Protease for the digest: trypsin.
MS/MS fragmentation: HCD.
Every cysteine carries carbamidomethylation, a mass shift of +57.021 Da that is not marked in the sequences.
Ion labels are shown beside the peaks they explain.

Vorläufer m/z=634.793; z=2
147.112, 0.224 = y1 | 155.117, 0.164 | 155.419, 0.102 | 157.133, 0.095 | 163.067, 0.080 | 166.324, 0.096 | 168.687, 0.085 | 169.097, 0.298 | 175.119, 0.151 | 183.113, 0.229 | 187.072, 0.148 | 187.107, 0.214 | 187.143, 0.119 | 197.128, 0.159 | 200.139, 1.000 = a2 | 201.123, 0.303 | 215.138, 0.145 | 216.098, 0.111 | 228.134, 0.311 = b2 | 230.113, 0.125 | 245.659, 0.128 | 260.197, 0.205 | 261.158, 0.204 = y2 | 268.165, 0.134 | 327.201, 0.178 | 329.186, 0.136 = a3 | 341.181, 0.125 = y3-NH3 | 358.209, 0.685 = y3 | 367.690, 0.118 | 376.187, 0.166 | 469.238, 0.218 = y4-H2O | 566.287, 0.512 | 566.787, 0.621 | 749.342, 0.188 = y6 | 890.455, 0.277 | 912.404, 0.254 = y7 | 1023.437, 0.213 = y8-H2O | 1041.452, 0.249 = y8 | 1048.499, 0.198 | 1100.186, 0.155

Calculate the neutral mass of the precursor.
1267.571 Da = 2 × (m/z − 1.00728).

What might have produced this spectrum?
NLEYFDEPNK, firm, 99%

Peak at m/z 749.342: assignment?
Peak at m/z 749.342, assigned y6: the last 6 residues (FDEPNK), charge 1+.

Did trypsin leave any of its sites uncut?
Count: 0.